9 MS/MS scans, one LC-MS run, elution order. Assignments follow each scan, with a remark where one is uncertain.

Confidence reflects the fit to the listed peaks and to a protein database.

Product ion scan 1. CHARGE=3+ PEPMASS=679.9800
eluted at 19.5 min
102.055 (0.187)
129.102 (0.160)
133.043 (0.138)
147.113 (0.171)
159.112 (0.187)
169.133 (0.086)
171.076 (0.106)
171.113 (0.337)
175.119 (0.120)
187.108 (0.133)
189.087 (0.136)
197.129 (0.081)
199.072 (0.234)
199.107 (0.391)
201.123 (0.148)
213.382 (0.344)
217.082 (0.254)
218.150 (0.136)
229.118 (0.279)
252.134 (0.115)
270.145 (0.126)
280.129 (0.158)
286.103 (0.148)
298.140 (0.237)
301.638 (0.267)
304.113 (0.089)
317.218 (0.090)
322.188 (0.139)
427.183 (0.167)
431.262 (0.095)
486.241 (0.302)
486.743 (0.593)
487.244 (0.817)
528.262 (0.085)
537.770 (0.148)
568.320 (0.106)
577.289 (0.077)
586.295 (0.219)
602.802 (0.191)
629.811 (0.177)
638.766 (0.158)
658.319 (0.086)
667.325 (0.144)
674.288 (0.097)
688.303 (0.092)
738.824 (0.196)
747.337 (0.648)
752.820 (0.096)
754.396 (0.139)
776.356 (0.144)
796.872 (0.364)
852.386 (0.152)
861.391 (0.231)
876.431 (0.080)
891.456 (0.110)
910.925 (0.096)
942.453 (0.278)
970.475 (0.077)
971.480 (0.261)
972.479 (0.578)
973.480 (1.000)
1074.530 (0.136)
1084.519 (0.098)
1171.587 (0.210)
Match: ESVEVC(+57.02)EGQQHWHNVAK selected as M+1 [0.99]
Modifications: carbamidomethylation on C6 | Backbone bonds with an ion: 13 of 16 | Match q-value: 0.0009 | Protein match: Amyloid beta (A4) precursor-like protein 2 L homeolog isoform X1 (aplp2.L, A0A1L8FL54) | Order not fixed by the main ion series: E1-S2, G8-Q10
Fragment matches:
102.055 (0.187) [a1]
129.102 (0.160) [y1-H2O]
133.043 (0.138) [imm. C(cam)]
147.113 (0.171) [y1]
159.112 (0.187) [y3^2]
169.133 (0.086) [unassigned]
171.076 (0.106) [unassigned]
171.113 (0.337) [unassigned]
175.119 (0.120) [unassigned]
187.108 (0.133) [unassigned]
189.087 (0.136) [a2]
197.129 (0.081) [unassigned]
199.072 (0.234) [b2-H2O]
199.107 (0.391) [unassigned]
201.123 (0.148) [y2-NH3]
213.382 (0.344) [unassigned]
217.082 (0.254) [b2]
218.150 (0.136) [y2]
229.118 (0.279) [unassigned]
252.134 (0.115) [unassigned]
270.145 (0.126) [unassigned]
280.129 (0.158) [unassigned]
286.103 (0.148) [unassigned]
298.140 (0.237) [b3-H2O]
301.638 (0.267) [unassigned]
304.113 (0.089) [unassigned]
317.218 (0.090) [y3]
322.188 (0.139) [unassigned]
427.183 (0.167) [b4-H2O]
431.262 (0.095) [y4]
486.241 (0.302) [unassigned]
486.743 (0.593) [unassigned]
487.244 (0.817) [unassigned]
528.262 (0.085) [unassigned]
537.770 (0.148) [unassigned]
568.320 (0.106) [y5]
577.289 (0.077) [unassigned]
586.295 (0.219) [unassigned]
602.802 (0.191) [y10^2]
629.811 (0.177) [unassigned]
638.766 (0.158) [unassigned]
658.319 (0.086) [y11-H2O^2]
667.325 (0.144) [y11^2]
674.288 (0.097) [unassigned]
688.303 (0.092) [unassigned]
738.824 (0.196) [y12-NH3^2]
747.337 (0.648) [y12^2]
752.820 (0.096) [unassigned]
754.396 (0.139) [y6]
776.356 (0.144) [unassigned]
796.872 (0.364) [y13^2]
852.386 (0.152) [y14-H2O^2]
861.391 (0.231) [y14^2]
876.431 (0.080) [unassigned]
891.456 (0.110) [y7]
910.925 (0.096) [y15^2]
942.453 (0.278) [unassigned]
970.475 (0.077) [unassigned]
971.480 (0.261) [unassigned]
972.479 (0.578) [unassigned]
973.480 (1.000) [unassigned]
1074.530 (0.136) [unassigned]
1084.519 (0.098) [unassigned]
1171.587 (0.210) [unassigned]

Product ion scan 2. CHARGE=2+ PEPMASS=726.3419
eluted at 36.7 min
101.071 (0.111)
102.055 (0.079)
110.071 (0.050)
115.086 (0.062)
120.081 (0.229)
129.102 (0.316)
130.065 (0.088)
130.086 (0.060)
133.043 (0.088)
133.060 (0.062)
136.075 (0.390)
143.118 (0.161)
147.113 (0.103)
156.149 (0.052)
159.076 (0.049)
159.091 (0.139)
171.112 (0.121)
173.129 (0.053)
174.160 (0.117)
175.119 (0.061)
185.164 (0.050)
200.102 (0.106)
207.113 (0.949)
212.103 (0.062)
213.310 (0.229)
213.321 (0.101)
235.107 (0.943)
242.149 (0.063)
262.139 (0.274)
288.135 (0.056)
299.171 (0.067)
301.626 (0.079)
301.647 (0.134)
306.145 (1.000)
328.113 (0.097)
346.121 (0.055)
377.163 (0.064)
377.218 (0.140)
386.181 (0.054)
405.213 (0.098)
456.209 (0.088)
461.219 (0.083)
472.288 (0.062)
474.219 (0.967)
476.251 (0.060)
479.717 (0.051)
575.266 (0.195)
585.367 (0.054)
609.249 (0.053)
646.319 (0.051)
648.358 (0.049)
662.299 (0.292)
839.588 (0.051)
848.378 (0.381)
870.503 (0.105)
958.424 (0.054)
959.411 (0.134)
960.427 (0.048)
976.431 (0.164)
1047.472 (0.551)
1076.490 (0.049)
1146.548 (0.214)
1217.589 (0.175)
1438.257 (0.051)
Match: SFAVAQWSTPDDK [0.75]
Fragment matches:
101.071 (0.111) [imm. Q]
102.055 (0.079) [unassigned]
110.071 (0.050) [unassigned]
115.086 (0.062) [unassigned]
120.081 (0.229) [imm. F]
129.102 (0.316) [y1-H2O]
130.065 (0.088) [unassigned]
130.086 (0.060) [y1-NH3]
133.043 (0.088) [unassigned]
133.060 (0.062) [unassigned]
136.075 (0.390) [unassigned]
143.118 (0.161) [int. AV-CO]
147.113 (0.103) [y1]
156.149 (0.052) [unassigned]
159.076 (0.049) [unassigned]
159.091 (0.139) [imm. W]
171.112 (0.121) [int. AV]
173.129 (0.053) [unassigned]
174.160 (0.117) [unassigned]
175.119 (0.061) [unassigned]
185.164 (0.050) [unassigned]
200.102 (0.106) [int. AQ]
207.113 (0.949) [a2]
212.103 (0.062) [unassigned]
213.310 (0.229) [unassigned]
213.321 (0.101) [unassigned]
235.107 (0.943) [b2]
242.149 (0.063) [int. AVA]
262.139 (0.274) [y2]
288.135 (0.056) [b3-H2O]
299.171 (0.067) [int. VAQ]
301.626 (0.079) [unassigned]
301.647 (0.134) [unassigned]
306.145 (1.000) [b3]
328.113 (0.097) [int. PDD]
346.121 (0.055) [unassigned]
377.163 (0.064) [y3]
377.218 (0.140) [a4]
386.181 (0.054) [int. AQW]
405.213 (0.098) [b4]
456.209 (0.088) [y4-H2O]
461.219 (0.083) [unassigned]
472.288 (0.062) [unassigned]
474.219 (0.967) [y4]
476.251 (0.060) [b5]
479.717 (0.051) [y8-H2O^2]
575.266 (0.195) [y5]
585.367 (0.054) [unassigned]
609.249 (0.053) [unassigned]
646.319 (0.051) [unassigned]
648.358 (0.049) [unassigned]
662.299 (0.292) [y6]
839.588 (0.051) [unassigned]
848.378 (0.381) [y7]
870.503 (0.105) [unassigned]
958.424 (0.054) [y8-H2O]
959.411 (0.134) [y8-NH3]
960.427 (0.048) [unassigned]
976.431 (0.164) [y8]
1047.472 (0.551) [y9]
1076.490 (0.049) [unassigned]
1146.548 (0.214) [y10]
1217.589 (0.175) [y11]
1438.257 (0.051) [unassigned]

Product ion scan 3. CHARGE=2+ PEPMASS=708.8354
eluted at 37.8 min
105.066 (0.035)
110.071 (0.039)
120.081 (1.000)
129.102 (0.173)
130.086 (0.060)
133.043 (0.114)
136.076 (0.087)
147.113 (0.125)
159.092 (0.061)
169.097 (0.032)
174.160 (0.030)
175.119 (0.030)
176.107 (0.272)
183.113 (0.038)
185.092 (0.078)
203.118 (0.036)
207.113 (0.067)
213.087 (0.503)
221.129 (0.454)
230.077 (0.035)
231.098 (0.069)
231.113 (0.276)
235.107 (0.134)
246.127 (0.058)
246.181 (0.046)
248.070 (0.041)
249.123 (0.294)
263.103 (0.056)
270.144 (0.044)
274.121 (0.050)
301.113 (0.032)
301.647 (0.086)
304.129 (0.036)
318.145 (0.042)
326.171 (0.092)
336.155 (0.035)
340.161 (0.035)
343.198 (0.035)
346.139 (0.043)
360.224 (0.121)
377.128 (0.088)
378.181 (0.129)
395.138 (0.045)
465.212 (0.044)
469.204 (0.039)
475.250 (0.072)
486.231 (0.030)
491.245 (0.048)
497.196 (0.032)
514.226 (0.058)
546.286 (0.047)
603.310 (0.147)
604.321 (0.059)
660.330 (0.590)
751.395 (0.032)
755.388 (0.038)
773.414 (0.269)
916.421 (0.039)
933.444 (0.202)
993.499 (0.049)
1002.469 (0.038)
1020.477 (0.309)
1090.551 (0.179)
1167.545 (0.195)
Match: FTFSC(+57.02)LGGADNVK selected as M+1 [0.99]
Modifications: carbamidomethylation on C5 | Backbone bonds with an ion: 11 of 12 | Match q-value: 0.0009 | Protein match: Prostaglandin E synthase 3 (ptges3.S, A0A8J0ULN7) | Order not fixed by the main ion series: F1-T2
Fragment matches:
105.066 (0.035) [unassigned]
110.071 (0.039) [unassigned]
120.081 (1.000) [imm. F]
129.102 (0.173) [y1-H2O]
130.086 (0.060) [y1-NH3]
133.043 (0.114) [imm. C(cam)]
136.076 (0.087) [unassigned]
147.113 (0.125) [y1]
159.092 (0.061) [unassigned]
169.097 (0.032) [unassigned]
174.160 (0.030) [unassigned]
175.119 (0.030) [unassigned]
176.107 (0.272) [unassigned]
183.113 (0.038) [unassigned]
185.092 (0.078) [unassigned]
203.118 (0.036) [unassigned]
207.113 (0.067) [int. FS-CO]
213.087 (0.503) [unassigned]
221.129 (0.454) [a2]
230.077 (0.035) [int. DN]
231.098 (0.069) [unassigned]
231.113 (0.276) [b2-H2O]
235.107 (0.134) [int. FS]
246.127 (0.058) [int. C(+57.02)L-CO]
246.181 (0.046) [y2]
248.070 (0.041) [int. SC(+57.02)]
249.123 (0.294) [b2]
263.103 (0.056) [unassigned]
270.144 (0.044) [unassigned]
274.121 (0.050) [int. C(+57.02)L]
301.113 (0.032) [int. ADN]
301.647 (0.086) [unassigned]
304.129 (0.036) [unassigned]
318.145 (0.042) [int. TFS-H2O]
326.171 (0.092) [unassigned]
336.155 (0.035) [int. TFS]
340.161 (0.035) [unassigned]
343.198 (0.035) [y3-NH3]
346.139 (0.043) [unassigned]
360.224 (0.121) [y3]
377.128 (0.088) [int. FSC(+57.02)-H2O]
378.181 (0.129) [b3-H2O]
395.138 (0.045) [int. FSC(+57.02)]
465.212 (0.044) [b4-H2O]
469.204 (0.039) [unassigned]
475.250 (0.072) [y4]
486.231 (0.030) [unassigned]
491.245 (0.048) [unassigned]
497.196 (0.032) [unassigned]
514.226 (0.058) [unassigned]
546.286 (0.047) [y5]
603.310 (0.147) [y6]
604.321 (0.059) [unassigned]
660.330 (0.590) [y7]
751.395 (0.032) [unassigned]
755.388 (0.038) [unassigned]
773.414 (0.269) [y8]
916.421 (0.039) [y9-NH3]
933.444 (0.202) [y9]
993.499 (0.049) [unassigned]
1002.469 (0.038) [y10-H2O]
1020.477 (0.309) [y10]
1090.551 (0.179) [unassigned]
1167.545 (0.195) [y11]

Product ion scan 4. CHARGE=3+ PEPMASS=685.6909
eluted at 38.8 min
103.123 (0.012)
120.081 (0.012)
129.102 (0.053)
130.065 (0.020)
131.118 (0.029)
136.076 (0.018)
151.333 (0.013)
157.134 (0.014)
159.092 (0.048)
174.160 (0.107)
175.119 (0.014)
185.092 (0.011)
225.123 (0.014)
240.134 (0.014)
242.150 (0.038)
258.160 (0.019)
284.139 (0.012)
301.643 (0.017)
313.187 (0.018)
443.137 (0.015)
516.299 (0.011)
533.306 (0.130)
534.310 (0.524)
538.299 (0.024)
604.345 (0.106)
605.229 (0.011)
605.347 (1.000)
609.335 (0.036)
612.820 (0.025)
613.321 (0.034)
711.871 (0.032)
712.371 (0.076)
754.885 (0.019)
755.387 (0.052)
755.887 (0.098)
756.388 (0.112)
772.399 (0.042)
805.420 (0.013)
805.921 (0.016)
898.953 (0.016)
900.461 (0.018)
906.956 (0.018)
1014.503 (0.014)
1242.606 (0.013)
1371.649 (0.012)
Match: IQAIEKEDLNQYASLYR selected as M+1 [0.90]
Modifications: none | Backbone bonds with an ion: 10 of 16 | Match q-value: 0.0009 | Order not fixed by the main ion series: I1-Q2, I4-K6, D8-L9, S14-Y16
Fragment matches:
103.123 (0.012) [unassigned]
120.081 (0.012) [unassigned]
129.102 (0.053) [unassigned]
130.065 (0.020) [unassigned]
131.118 (0.029) [unassigned]
136.076 (0.018) [imm. Y]
151.333 (0.013) [unassigned]
157.134 (0.014) [unassigned]
159.092 (0.048) [unassigned]
174.160 (0.107) [unassigned]
175.119 (0.014) [y1]
185.092 (0.011) [unassigned]
225.123 (0.014) [b2-NH3]
240.134 (0.014) [unassigned]
242.150 (0.038) [b2]
258.160 (0.019) [unassigned]
284.139 (0.012) [unassigned]
301.643 (0.017) [unassigned]
313.187 (0.018) [b3]
443.137 (0.015) [unassigned]
516.299 (0.011) [unassigned]
533.306 (0.130) [unassigned]
534.310 (0.524) [unassigned]
538.299 (0.024) [y4]
604.345 (0.106) [unassigned]
605.229 (0.011) [unassigned]
605.347 (1.000) [unassigned]
609.335 (0.036) [y5]
612.820 (0.025) [unassigned]
613.321 (0.034) [unassigned]
711.871 (0.032) [unassigned]
712.371 (0.076) [unassigned]
754.885 (0.019) [unassigned]
755.387 (0.052) [unassigned]
755.887 (0.098) [unassigned]
756.388 (0.112) [unassigned]
772.399 (0.042) [y6]
805.420 (0.013) [unassigned]
805.921 (0.016) [unassigned]
898.953 (0.016) [unassigned]
900.461 (0.018) [y7]
906.956 (0.018) [y15^2]
1014.503 (0.014) [y8]
1242.606 (0.013) [y10]
1371.649 (0.012) [y11]

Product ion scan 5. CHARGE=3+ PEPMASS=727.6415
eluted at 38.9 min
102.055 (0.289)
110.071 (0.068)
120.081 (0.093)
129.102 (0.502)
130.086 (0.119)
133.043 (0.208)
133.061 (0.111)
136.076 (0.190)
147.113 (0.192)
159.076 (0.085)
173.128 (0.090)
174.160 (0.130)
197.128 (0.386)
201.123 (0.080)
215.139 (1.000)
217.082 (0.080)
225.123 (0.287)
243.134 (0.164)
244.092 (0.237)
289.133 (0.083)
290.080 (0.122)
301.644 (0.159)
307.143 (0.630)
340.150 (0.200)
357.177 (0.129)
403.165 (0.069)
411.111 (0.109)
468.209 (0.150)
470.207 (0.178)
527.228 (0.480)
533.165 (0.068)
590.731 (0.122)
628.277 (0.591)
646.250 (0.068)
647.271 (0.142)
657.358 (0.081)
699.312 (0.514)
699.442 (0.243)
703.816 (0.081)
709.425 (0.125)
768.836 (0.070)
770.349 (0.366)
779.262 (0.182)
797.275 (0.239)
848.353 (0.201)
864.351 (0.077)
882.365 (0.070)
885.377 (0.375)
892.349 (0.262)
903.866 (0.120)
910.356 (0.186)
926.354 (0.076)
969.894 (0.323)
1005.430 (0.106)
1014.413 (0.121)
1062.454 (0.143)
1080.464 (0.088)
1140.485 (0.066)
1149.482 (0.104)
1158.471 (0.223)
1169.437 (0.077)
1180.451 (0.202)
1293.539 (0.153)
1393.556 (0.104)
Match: no reliable match

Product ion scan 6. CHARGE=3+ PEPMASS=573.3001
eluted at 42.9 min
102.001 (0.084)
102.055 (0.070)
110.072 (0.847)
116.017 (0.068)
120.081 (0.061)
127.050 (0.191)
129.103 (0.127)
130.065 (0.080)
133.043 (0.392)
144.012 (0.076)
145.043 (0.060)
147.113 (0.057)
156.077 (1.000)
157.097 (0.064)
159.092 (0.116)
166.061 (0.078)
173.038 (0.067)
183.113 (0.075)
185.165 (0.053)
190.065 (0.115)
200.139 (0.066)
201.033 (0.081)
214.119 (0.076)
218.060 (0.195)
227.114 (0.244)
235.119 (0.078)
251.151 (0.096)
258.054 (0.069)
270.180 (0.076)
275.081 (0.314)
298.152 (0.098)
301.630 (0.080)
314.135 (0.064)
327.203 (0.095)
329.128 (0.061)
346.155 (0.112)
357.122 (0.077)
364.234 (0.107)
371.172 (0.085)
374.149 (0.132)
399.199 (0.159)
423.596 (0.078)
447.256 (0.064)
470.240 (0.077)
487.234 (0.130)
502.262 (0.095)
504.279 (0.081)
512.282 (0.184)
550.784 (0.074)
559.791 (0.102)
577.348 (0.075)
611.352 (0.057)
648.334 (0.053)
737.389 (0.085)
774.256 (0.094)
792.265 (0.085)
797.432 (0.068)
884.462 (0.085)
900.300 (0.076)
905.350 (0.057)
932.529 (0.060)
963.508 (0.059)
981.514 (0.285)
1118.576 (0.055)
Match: C(+57.02)GGVLIHPSWVLTAAH [0.99]
Modifications: carbamidomethylation on C1 | Backbone bonds with an ion: 14 of 15 | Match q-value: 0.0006 | Order not fixed by the main ion series: C1-G2
Fragment matches:
102.001 (0.084) [unassigned]
102.055 (0.070) [unassigned]
110.072 (0.847) [imm. H]
116.017 (0.068) [unassigned]
120.081 (0.061) [unassigned]
127.050 (0.191) [unassigned]
129.103 (0.127) [int. GV-CO]
130.065 (0.080) [unassigned]
133.043 (0.392) [a1]
144.012 (0.076) [unassigned]
145.043 (0.060) [unassigned]
147.113 (0.057) [unassigned]
156.077 (1.000) [y1]
157.097 (0.064) [int. GV]
159.092 (0.116) [imm. W]
166.061 (0.078) [unassigned]
173.038 (0.067) [unassigned]
183.113 (0.075) [unassigned]
185.165 (0.053) [unassigned]
190.065 (0.115) [a2]
200.139 (0.066) [unassigned]
201.033 (0.081) [unassigned]
214.119 (0.076) [int. GGV]
218.060 (0.195) [b2]
227.114 (0.244) [y2]
235.119 (0.078) [int. HP]
251.151 (0.096) [int. IH]
258.054 (0.069) [unassigned]
270.180 (0.076) [int. GVL]
275.081 (0.314) [b3]
298.152 (0.098) [y3]
301.630 (0.080) [unassigned]
314.135 (0.064) [unassigned]
327.203 (0.095) [int. GGVL]
329.128 (0.061) [unassigned]
346.155 (0.112) [a4]
357.122 (0.077) [unassigned]
364.234 (0.107) [int. LIH]
371.172 (0.085) [int. PSW]
374.149 (0.132) [b4]
399.199 (0.159) [y4]
423.596 (0.078) [unassigned]
447.256 (0.064) [unassigned]
470.240 (0.077) [int. PSWV]
487.234 (0.130) [b5]
502.262 (0.095) [unassigned]
504.279 (0.081) [unassigned]
512.282 (0.184) [y5]
550.784 (0.074) [y10-H2O^2]
559.791 (0.102) [y10^2]
577.348 (0.075) [unassigned]
611.352 (0.057) [y6]
648.334 (0.053) [unassigned]
737.389 (0.085) [unassigned]
774.256 (0.094) [unassigned]
792.265 (0.085) [unassigned]
797.432 (0.068) [y7]
884.462 (0.085) [y8]
900.300 (0.076) [unassigned]
905.350 (0.057) [unassigned]
932.529 (0.060) [unassigned]
963.508 (0.059) [y9-H2O]
981.514 (0.285) [y9]
1118.576 (0.055) [y10]

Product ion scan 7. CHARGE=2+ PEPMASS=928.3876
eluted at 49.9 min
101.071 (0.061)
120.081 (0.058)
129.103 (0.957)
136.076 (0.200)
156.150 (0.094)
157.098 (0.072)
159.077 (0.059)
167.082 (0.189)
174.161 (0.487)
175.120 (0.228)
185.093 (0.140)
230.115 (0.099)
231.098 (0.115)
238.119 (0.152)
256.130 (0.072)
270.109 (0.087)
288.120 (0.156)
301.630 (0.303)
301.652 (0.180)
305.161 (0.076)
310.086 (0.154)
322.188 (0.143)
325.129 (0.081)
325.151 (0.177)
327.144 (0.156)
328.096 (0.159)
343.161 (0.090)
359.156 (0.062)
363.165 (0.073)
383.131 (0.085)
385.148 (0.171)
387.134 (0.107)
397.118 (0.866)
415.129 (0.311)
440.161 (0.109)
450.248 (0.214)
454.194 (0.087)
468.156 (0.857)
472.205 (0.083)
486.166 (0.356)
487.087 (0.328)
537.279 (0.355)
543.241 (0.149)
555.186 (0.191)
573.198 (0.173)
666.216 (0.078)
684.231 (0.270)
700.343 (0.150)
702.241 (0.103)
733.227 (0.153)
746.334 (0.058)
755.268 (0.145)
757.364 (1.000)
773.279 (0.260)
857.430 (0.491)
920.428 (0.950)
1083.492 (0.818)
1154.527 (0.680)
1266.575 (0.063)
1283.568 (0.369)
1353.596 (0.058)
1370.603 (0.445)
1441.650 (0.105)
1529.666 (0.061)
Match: C(+39.99)SPSASEAYYGYSGAFR [0.70]
Fragment matches:
101.071 (0.061) [unassigned]
120.081 (0.058) [imm. F]
129.103 (0.957) [unassigned]
136.076 (0.200) [imm. Y]
156.150 (0.094) [unassigned]
157.098 (0.072) [int. SP-CO]
159.077 (0.059) [int. SA]
167.082 (0.189) [int. SP-H2O]
174.161 (0.487) [unassigned]
175.120 (0.228) [y1]
185.093 (0.140) [int. SP]
230.115 (0.099) [unassigned]
231.098 (0.115) [unassigned]
238.119 (0.152) [int. PSA-H2O]
256.130 (0.072) [int. PSA]
270.109 (0.087) [int. ASE-H2O]
288.120 (0.156) [int. ASE]
301.630 (0.303) [unassigned]
301.652 (0.180) [unassigned]
305.161 (0.076) [y2-NH3]
310.086 (0.154) [b3-H2O]
322.188 (0.143) [y2]
325.129 (0.081) [unassigned]
325.151 (0.177) [unassigned]
327.144 (0.156) [unassigned]
328.096 (0.159) [b3]
343.161 (0.090) [int. SPSA]
359.156 (0.062) [int. ASEA]
363.165 (0.073) [int. SGAF]
383.131 (0.085) [unassigned]
385.148 (0.171) [unassigned]
387.134 (0.107) [a4]
397.118 (0.866) [b4-H2O]
415.129 (0.311) [b4]
440.161 (0.109) [unassigned]
450.248 (0.214) [y4]
454.194 (0.087) [unassigned]
468.156 (0.857) [b5-H2O]
472.205 (0.083) [int. PSASE]
486.166 (0.356) [b5]
487.087 (0.328) [unassigned]
537.279 (0.355) [y5]
543.241 (0.149) [int. PSASEA]
555.186 (0.191) [b6-H2O]
573.198 (0.173) [b6]
666.216 (0.078) [unassigned]
684.231 (0.270) [b7-H2O]
700.343 (0.150) [y6]
702.241 (0.103) [b7]
733.227 (0.153) [unassigned]
746.334 (0.058) [unassigned]
755.268 (0.145) [b8-H2O]
757.364 (1.000) [y7]
773.279 (0.260) [b8]
857.430 (0.491) [unassigned]
920.428 (0.950) [y8]
1083.492 (0.818) [y9]
1154.527 (0.680) [y10]
1266.575 (0.063) [unassigned]
1283.568 (0.369) [y11]
1353.596 (0.058) [unassigned]
1370.603 (0.445) [y12]
1441.650 (0.105) [y13]
1529.666 (0.061) [unassigned]

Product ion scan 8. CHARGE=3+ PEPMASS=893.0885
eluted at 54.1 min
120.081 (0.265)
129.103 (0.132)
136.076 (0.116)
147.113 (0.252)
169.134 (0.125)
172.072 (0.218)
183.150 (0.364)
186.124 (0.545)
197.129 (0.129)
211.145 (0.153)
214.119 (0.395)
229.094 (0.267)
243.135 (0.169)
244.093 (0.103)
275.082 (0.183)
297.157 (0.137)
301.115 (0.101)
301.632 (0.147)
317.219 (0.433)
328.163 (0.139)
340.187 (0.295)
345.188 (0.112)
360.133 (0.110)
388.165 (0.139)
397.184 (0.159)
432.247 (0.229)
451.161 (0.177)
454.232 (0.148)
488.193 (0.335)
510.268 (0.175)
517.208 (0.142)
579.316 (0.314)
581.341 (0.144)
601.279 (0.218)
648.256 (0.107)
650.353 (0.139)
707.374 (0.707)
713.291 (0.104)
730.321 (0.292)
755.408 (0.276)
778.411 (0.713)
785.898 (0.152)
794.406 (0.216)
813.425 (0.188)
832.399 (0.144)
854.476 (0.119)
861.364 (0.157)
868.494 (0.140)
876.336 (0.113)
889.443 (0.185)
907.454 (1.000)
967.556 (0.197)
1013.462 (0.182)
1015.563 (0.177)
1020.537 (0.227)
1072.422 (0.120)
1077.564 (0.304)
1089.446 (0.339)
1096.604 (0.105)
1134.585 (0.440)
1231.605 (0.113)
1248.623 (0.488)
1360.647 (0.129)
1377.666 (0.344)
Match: NVNC(+57.02)IEMGGNPLENGGIEAGAFDGLK selected as M+1 [0.99]
Modifications: carbamidomethylation on C4 | Backbone bonds with an ion: 20 of 25 | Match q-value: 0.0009 | Order not fixed by the main ion series: N1-V2, G8-N10, P11-L12, G24-L25
Fragment matches:
120.081 (0.265) [imm. F]
129.103 (0.132) [y1-H2O]
136.076 (0.116) [unassigned]
147.113 (0.252) [y1]
169.134 (0.125) [unassigned]
172.072 (0.218) [int. GN]
183.150 (0.364) [int. PL-CO]
186.124 (0.545) [a2]
197.129 (0.129) [unassigned]
211.145 (0.153) [int. PL]
214.119 (0.395) [b2]
229.094 (0.267) [int. GGN]
243.135 (0.169) [int. IE]
244.093 (0.103) [int. EN]
275.082 (0.183) [int. NC(+57.02)]
297.157 (0.137) [unassigned]
301.115 (0.101) [int. ENG]
301.632 (0.147) [unassigned]
317.219 (0.433) [y3]
328.163 (0.139) [b3]
340.187 (0.295) [int. PLE]
345.188 (0.112) [y7-H2O^2]
360.133 (0.110) [int. MGGN]
388.165 (0.139) [int. NC(+57.02)I]
397.184 (0.159) [unassigned]
432.247 (0.229) [y4]
451.161 (0.177) [unassigned]
454.232 (0.148) [y9^2]
488.193 (0.335) [b4]
510.268 (0.175) [unassigned]
517.208 (0.142) [int. NC(+57.02)IE]
579.316 (0.314) [y5]
581.341 (0.144) [unassigned]
601.279 (0.218) [b5]
648.256 (0.107) [unassigned]
650.353 (0.139) [y6]
707.374 (0.707) [y7]
713.291 (0.104) [b6-NH3]
730.321 (0.292) [b6]
755.408 (0.276) [unassigned]
778.411 (0.713) [y8]
785.898 (0.152) [y16-NH3^2]
794.406 (0.216) [y16^2]
813.425 (0.188) [unassigned]
832.399 (0.144) [unassigned]
854.476 (0.119) [unassigned]
861.364 (0.157) [b7]
868.494 (0.140) [unassigned]
876.336 (0.113) [unassigned]
889.443 (0.185) [y9-H2O]
907.454 (1.000) [y9]
967.556 (0.197) [unassigned]
1013.462 (0.182) [unassigned]
1015.563 (0.177) [unassigned]
1020.537 (0.227) [y10]
1072.422 (0.120) [b10-NH3]
1077.564 (0.304) [y11]
1089.446 (0.339) [b10]
1096.604 (0.105) [unassigned]
1134.585 (0.440) [y12]
1231.605 (0.113) [y13-NH3]
1248.623 (0.488) [y13]
1360.647 (0.129) [y14-NH3]
1377.666 (0.344) [y14]

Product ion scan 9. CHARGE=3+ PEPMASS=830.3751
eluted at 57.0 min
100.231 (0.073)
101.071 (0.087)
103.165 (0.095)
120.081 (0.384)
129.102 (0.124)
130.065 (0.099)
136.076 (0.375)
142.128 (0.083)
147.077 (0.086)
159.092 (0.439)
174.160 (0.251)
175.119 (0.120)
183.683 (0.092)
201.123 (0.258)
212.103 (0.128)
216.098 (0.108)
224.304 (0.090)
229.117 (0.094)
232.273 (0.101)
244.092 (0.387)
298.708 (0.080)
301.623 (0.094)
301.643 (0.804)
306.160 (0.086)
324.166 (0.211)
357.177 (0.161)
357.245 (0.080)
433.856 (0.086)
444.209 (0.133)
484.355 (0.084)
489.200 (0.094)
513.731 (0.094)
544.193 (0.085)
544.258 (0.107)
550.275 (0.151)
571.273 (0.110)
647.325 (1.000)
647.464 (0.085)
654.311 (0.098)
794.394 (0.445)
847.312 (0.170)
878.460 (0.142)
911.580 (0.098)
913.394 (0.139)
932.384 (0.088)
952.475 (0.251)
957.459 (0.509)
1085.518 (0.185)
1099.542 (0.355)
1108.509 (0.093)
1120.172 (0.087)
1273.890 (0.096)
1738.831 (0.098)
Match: NELSPEENFDDLQYFPNFNR selected as M+1 [0.99]
Modifications: none | Backbone bonds with an ion: 10 of 19 | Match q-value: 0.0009 | Protein match: Secretogranin-3 (scg3.S, A0A1L8GSZ6) | Order not fixed by the main ion series: N1-E2, P5-N8, F9-L12, N17-N19
Fragment matches:
100.231 (0.073) [unassigned]
101.071 (0.087) [imm. Q]
103.165 (0.095) [unassigned]
120.081 (0.384) [imm. F]
129.102 (0.124) [unassigned]
130.065 (0.099) [unassigned]
136.076 (0.375) [imm. Y]
142.128 (0.083) [unassigned]
147.077 (0.086) [unassigned]
159.092 (0.439) [unassigned]
174.160 (0.251) [unassigned]
175.119 (0.120) [y1]
183.683 (0.092) [unassigned]
201.123 (0.258) [int. LS]
212.103 (0.128) [int. PN]
216.098 (0.108) [a2]
224.304 (0.090) [unassigned]
229.117 (0.094) [int. DL]
232.273 (0.101) [unassigned]
244.092 (0.387) [b2]
298.708 (0.080) [unassigned]
301.623 (0.094) [unassigned]
301.643 (0.804) [unassigned]
306.160 (0.086) [unassigned]
324.166 (0.211) [y5^2]
357.177 (0.161) [b3]
357.245 (0.080) [unassigned]
433.856 (0.086) [unassigned]
444.209 (0.133) [b4]
484.355 (0.084) [unassigned]
489.200 (0.094) [unassigned]
513.731 (0.094) [unassigned]
544.193 (0.085) [unassigned]
544.258 (0.107) [unassigned]
550.275 (0.151) [y4]
571.273 (0.110) [unassigned]
647.325 (1.000) [y5]
647.464 (0.085) [unassigned]
654.311 (0.098) [unassigned]
794.394 (0.445) [y6]
847.312 (0.170) [unassigned]
878.460 (0.142) [unassigned]
911.580 (0.098) [unassigned]
913.394 (0.139) [b8]
932.384 (0.088) [unassigned]
952.475 (0.251) [unassigned]
957.459 (0.509) [y7]
1085.518 (0.185) [y8]
1099.542 (0.355) [unassigned]
1108.509 (0.093) [unassigned]
1120.172 (0.087) [unassigned]
1273.890 (0.096) [unassigned]
1738.831 (0.098) [unassigned]

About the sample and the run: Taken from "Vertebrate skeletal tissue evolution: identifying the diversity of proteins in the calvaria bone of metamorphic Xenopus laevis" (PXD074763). Sample organism: Xenopus laevis. Proteins were proteolysed with trypsin. Acquisition: HCD on Q Exactive HF-X.